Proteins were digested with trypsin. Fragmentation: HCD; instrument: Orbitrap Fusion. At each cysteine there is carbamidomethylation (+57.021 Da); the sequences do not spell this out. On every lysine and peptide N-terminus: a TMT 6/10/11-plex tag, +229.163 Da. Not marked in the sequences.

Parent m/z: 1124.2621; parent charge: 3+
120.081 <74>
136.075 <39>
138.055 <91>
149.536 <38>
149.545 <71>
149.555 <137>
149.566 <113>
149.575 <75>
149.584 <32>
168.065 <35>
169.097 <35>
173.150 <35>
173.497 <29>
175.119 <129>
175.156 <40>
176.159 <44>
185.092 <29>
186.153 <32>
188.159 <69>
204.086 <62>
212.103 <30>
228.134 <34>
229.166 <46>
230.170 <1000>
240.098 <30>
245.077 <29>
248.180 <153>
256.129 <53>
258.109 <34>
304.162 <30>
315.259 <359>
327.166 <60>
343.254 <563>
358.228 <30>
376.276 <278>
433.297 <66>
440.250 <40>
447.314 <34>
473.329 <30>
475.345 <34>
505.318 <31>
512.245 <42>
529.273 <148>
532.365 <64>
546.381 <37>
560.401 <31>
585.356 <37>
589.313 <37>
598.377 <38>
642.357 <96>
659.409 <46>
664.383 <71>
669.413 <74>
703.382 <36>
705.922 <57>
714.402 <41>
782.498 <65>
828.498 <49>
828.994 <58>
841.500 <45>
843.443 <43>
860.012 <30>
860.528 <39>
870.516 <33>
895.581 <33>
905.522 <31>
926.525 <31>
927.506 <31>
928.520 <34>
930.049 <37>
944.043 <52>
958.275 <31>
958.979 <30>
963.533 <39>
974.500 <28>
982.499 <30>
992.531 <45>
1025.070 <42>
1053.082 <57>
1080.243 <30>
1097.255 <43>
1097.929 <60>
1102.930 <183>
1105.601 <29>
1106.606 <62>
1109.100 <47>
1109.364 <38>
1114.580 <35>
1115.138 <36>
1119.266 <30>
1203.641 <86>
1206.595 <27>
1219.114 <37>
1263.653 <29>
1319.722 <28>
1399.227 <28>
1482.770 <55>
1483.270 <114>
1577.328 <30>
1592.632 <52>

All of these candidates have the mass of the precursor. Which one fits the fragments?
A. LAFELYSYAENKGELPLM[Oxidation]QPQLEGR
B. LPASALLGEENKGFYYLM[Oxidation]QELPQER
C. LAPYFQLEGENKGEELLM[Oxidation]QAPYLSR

B, LPASALLGEENKGFYYLM[Oxidation]QELPQER.

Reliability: 99%
Ion assignments: 120.081: imm(F); 136.075: imm(Y); 175.119: y1; 230.170: intact tag; 256.129: internal PAS; 304.162: y2; 315.259: a1; 327.166: internal PASA; 343.254: b1; 440.250: internal PASAL; 512.245: y4-NH3; 529.273: y4; 598.377: b4; 642.357: y5; 669.413: b5; 782.498: b6; 841.500: b12++; 895.581: b7; 982.499: y8-CH4SO; 1025.070: b15++; 1102.930: precursor-CH4SO+++; 1106.606: b16++